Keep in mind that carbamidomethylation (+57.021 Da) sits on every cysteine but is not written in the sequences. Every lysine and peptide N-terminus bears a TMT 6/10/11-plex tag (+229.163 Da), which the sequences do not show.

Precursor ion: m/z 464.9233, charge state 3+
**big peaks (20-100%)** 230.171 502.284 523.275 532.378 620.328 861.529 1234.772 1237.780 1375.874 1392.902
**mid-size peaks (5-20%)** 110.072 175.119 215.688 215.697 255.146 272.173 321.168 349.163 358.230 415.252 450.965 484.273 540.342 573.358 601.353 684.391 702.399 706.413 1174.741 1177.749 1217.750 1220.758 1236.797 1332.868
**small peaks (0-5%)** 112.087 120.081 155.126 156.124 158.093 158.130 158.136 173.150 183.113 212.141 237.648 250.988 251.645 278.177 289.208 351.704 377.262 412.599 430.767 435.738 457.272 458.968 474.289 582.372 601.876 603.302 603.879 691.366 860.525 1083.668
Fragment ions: y1 175.12, y2 272.17, y5 523.28, y6 620.33, y7 691.37, b1 358.23, b2 415.25, b3 502.28, b4 601.35, b5 702.40, y1-NH3 158.09, y2-NH3 255.15, y6-NH3 603.30, b3-H2O 484.27, b5-H2O 684.39, a3 474.29, a4 573.36, int. PGGH 349.16, Imm-H 110.07, Imm-R-NH3 112.09, tag ion 230.17
Interpretation: QGSVTAPGGHPR
Estimated confidence: secure
Molecular formula: C56[13C]4H98N19[15N]O18
Calculated mass: 1391.7473 Da
Matched intensity: 38%
Cleavages seen: 9 of 11
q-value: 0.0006
Source protein: Protein PRRC2A (PRRC2A, P48634)
Protein's organism: Homo sapiens

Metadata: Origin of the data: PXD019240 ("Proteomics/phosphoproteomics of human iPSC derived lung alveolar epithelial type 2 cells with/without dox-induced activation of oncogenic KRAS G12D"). Organism: Homo sapiens. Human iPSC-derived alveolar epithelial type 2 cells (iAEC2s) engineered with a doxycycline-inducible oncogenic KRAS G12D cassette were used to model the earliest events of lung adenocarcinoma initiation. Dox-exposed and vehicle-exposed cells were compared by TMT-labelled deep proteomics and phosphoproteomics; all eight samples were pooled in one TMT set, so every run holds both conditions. Sample details: strain: iPSC line with NKX2-1 GFP and SFTPC tdTomato reporters; material: iPSC-derived alveolar epithelial type 2 cells; genotype: doxycycline-inducible KRAS G12D in AAVS1; extract: whole proteome; tmt mix: doxycycline vs vehicle. The protease here was trypsin. Source instrument: Q Exactive HF-X. Note that fragments of known charge are reported as if singly charged.